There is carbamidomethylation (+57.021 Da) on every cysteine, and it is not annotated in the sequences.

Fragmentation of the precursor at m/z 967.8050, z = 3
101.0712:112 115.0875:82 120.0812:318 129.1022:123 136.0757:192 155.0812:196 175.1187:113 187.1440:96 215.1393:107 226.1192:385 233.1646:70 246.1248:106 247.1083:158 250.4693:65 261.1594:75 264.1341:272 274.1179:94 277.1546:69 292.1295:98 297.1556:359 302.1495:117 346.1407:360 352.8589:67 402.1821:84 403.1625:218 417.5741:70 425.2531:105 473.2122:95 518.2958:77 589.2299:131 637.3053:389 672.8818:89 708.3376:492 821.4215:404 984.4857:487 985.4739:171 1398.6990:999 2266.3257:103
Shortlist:
1) QYAGAPQAKPDNFDPGFLYIAGQYNR (very likely, 90%)
PTMs: none; Elemental formula: C133H189N35O39; Monoisotopic mass: 2900.3882 Da; Error: +1.7 ppm; Backbone bonds with an ion: 7 of 25; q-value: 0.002; Source protein: Lipoprotein (TPE_0940, S6A3C4)
Labelled peaks:
101.0712 a1
120.0812 imm. F
136.0757 imm. Y
155.0812 int(PG)
175.1187 y1
226.1192 int(PQ)
233.1646 int(FL-CO)
261.1594 int(FL)
264.1341 a2
274.1179 b2-H2O
277.1546 int(LY)
292.1295 b2
297.1556 int(APQ)
302.1495 int(PGF)
346.1407 b3-NH3
402.1821 b4-H2O
403.1625 b4-NH3
473.2122 b5-H2O
637.3053 y5
708.3376 y6
821.4215 y7
984.4857 y8
1398.6990 y12

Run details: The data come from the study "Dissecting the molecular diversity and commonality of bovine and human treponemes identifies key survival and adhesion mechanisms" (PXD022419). Recorded for this sample: organism: Treponema pedis; material: cell pellet. Proteins were subjected to digestion with trypsin. Source instrument: Q Exactive.